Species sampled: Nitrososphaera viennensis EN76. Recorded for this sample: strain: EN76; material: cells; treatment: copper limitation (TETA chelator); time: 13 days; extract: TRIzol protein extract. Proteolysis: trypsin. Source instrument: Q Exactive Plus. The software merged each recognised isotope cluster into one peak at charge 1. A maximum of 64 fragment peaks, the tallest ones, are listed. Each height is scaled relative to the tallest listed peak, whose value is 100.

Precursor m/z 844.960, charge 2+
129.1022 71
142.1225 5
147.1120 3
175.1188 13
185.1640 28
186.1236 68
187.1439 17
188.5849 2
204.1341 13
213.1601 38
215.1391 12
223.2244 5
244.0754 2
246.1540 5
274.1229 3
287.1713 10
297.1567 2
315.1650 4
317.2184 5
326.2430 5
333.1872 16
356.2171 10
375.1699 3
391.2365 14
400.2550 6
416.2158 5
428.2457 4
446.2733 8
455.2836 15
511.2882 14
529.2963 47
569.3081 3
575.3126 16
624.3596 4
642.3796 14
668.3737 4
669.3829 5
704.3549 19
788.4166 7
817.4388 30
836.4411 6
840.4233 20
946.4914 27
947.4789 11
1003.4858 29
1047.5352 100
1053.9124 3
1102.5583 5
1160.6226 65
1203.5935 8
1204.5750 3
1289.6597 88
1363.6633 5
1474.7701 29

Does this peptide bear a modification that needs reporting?
No modifications to list.

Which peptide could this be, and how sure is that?
1. ITGKELTELEELSAR, secure

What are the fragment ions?
y1 = 175.1188, GK internal = 186.1236, a2 = 187.1439, b2 = 215.1391, y2 = 246.1540, TGK internal = 287.1713, GKE-H2O internal = 297.1567, GKE internal = 315.1650, y3 = 333.1872, b4 = 400.2550, TGKE internal = 416.2158, y4 = 446.2733, b5-H2O = 511.2882, b5 = 529.2963, y5 = 575.3126, b6 = 642.3796, y6 = 704.3549, y14++ = 788.4166, y7 = 817.4388, parent-NH3++ = 836.4411, y8 = 946.4914, y9 = 1047.5352, y10 = 1160.6226, y11 = 1289.6597, y13 = 1474.7701

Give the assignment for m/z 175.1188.
The signal at m/z 175.1188 corresponds to y1, namely the last residue (R), charge 1+.

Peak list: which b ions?
b2, b4, b5 and b6.

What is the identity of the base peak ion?
The signal at m/z 1047.5352 corresponds to y9, namely the last 9 residues (TELEELSAR), charge 1+.

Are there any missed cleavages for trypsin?
1 missed, following K4.